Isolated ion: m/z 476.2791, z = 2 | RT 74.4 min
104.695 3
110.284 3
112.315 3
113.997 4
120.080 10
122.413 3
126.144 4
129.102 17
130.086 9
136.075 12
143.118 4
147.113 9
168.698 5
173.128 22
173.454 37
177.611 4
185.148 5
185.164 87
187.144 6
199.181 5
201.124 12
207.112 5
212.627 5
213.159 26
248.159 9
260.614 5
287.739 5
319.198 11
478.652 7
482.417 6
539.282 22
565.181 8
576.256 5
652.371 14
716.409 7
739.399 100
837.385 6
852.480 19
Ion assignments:
| m/z | ion |
|---|---|
| 147.113 | y1+ |
| 248.159 | y2+ |
| 319.198 | y3+ |
| 539.282 | y5+ |
| 652.371 | y6+ |
| 739.399 | y7+ |
| 852.480 | y8+ |
| 213.159 | b2+ |
| 129.102 | y1-H2O+ |
| 130.086 | y1-NH3+ |
| 185.164 | a2+ |
| 173.128 | internal-LS-CO |
| 201.124 | internal-LS |
| 136.075 | Y immonium |
Shortlist:
* VLSLGYATK, secure, 99%
Chemical formula: C44H74N10O13
Error: -0.0 ppm
Bonds covered: 7 of 8
Order not fixed by the main ion series: G5-Y6

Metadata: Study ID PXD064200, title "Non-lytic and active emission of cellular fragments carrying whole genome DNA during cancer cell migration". The sample derives from Mus musculus. The study characterises large non-lytic cellular fragments, termed motile vesicles (MoVes), released by migrating cancer cells, and asks whether they carry genomic DNA and distinct proteins. Vesicle proteins isolated from the conditioned medium of mouse 4T1 breast cancer cells were profiled by LC-MS/MS. Only one run is deposited here, so no comparisons are supported. The protease here was trypsin. Instrument | Orbitrap Fusion.